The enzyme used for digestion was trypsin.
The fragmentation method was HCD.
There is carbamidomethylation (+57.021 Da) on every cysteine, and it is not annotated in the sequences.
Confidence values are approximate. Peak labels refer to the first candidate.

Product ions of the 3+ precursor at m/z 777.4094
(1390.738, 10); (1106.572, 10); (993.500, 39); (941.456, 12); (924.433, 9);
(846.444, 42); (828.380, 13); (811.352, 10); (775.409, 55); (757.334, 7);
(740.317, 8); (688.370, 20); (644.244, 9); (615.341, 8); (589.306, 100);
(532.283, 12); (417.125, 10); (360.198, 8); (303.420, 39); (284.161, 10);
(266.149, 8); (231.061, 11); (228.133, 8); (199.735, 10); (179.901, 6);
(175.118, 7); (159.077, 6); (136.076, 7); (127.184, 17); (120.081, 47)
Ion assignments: 589.31 (y6+) | 775.41 (y8+) | 120.08 (immonium F) | 846.44 (y9+) | 993.50 (y10+) | 688.37 (y7+) | 828.38 (b8+) | 941.46 (b9+) | 532.28 (y5+) | 231.06 (b2+) | 811.35 (b8-NH3+) | 284.16 (int(PSV)) | 417.13 (b4+) | 924.43 (b9-NH3+) | 644.24 (b6+) | 228.13 (int(LN)) | 740.32 (b7-NH3+) | 266.15 (int(PSV-H2O)) | 360.20 (y3+) | 757.33 (b7+) | 175.12 (y1+) | 159.08 (int(AS))
Top hit: DDADLNLAIPSVLFASVGTAGQR
Estimated probability: 99%
Elemental formula: C101H164N28O35
Share of listed intensity explained: 81%
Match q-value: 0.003
Protein's organism: Stylophora pistillata
Neutral mass: 2329.206 Da
Peptide ends: one end was not made by the enzyme